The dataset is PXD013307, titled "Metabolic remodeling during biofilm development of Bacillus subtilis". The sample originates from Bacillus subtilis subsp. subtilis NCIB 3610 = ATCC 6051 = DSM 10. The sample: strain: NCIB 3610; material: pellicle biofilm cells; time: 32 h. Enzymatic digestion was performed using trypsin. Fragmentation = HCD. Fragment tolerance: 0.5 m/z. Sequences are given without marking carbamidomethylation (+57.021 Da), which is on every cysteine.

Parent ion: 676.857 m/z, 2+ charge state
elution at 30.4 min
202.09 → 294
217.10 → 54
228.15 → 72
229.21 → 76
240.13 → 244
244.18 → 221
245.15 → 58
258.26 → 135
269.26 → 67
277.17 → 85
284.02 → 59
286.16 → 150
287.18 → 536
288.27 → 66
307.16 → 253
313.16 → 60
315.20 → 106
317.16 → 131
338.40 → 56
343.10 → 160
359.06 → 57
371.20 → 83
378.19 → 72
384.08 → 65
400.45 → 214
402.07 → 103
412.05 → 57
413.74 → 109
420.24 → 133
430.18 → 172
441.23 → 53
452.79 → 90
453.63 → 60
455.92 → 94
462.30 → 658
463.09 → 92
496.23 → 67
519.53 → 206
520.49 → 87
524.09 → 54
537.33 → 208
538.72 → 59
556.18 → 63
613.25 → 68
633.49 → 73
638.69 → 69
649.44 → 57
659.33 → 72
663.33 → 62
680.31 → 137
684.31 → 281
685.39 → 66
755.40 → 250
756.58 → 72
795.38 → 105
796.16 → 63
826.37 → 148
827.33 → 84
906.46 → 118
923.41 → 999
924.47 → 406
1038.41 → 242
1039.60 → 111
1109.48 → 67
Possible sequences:
#1 SGGIDPAAFHRPK - 99%
Modifications: none; Explained intensity: 61%; Bonds covered: 10 of 12; Peptide ends: one end was not made by the enzyme
Fragment ions: b3+ 202.09, y2+ 244.18, a4+ 287.18, b4+ 315.20, y6++ 378.19, y3+ 400.45, a5+ 402.07, b5-H2O+ 412.05, y7++ 413.74, b5+ 430.18, y8++ 462.30, y4+ 537.33, y12++ 633.49, y5+ 684.31, y5+ isotope 685.39, y6+ 755.40, y6+ isotope 756.58, y7+ 826.37, y7+ isotope 827.33, y8-NH3+ 906.46, y8+ 923.41, y8+ isotope 924.47, y9+ 1038.41, y9+ isotope 1039.60, b11+ 1109.48